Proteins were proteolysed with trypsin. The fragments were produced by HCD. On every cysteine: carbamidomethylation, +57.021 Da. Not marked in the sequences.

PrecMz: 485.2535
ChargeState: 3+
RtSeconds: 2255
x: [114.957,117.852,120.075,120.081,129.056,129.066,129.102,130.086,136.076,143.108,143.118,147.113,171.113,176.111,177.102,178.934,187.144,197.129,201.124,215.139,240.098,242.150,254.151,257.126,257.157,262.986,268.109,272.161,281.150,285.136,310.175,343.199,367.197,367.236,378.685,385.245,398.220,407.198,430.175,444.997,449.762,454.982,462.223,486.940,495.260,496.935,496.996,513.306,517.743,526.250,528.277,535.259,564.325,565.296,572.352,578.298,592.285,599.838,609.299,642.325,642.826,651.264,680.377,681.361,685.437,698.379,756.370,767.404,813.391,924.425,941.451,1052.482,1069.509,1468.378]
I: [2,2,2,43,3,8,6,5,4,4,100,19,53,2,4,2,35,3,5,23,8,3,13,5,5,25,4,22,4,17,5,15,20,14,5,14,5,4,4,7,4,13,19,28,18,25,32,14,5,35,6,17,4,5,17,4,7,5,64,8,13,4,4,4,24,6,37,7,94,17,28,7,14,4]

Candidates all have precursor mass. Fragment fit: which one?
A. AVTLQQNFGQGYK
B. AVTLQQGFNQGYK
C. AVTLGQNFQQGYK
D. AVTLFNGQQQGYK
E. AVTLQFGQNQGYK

Candidate B, AVTLQQGFNQGYK.

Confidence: almost certain, 99%
Peak identities:
* 120.08 = imm(F)
* 129.10 = y1-H2O
* 130.09 = y1-NH3
* 136.08 = imm(Y)
* 143.12 = a2
* 147.11 = y1
* 171.11 = b2
* 187.14 = int TL-CO
* 197.13 = int TL-H2O
* 201.12 = int VT
* 215.14 = int TL
* 242.15 = int LQ
* 254.15 = b3-H2O
* 257.13 = int QQ
* 272.16 = b3
* 310.18 = y2
* 343.20 = int TLQ
* 367.20 = y3
* 367.24 = b4-H2O
* 378.69 = y6++
* 385.25 = b4
* 407.20 = y7++
* 495.26 = y4
* 513.31 = b5
* 535.26 = y9++
* 609.30 = y5
* 642.33 = y11++
* 680.38 = b7-H2O
* 681.36 = b7-NH3
* 698.38 = b7
* 756.37 = y6
* 813.39 = y7
* 924.43 = y8-NH3
* 941.45 = y8
* 1052.48 = y9-NH3
* 1069.51 = y9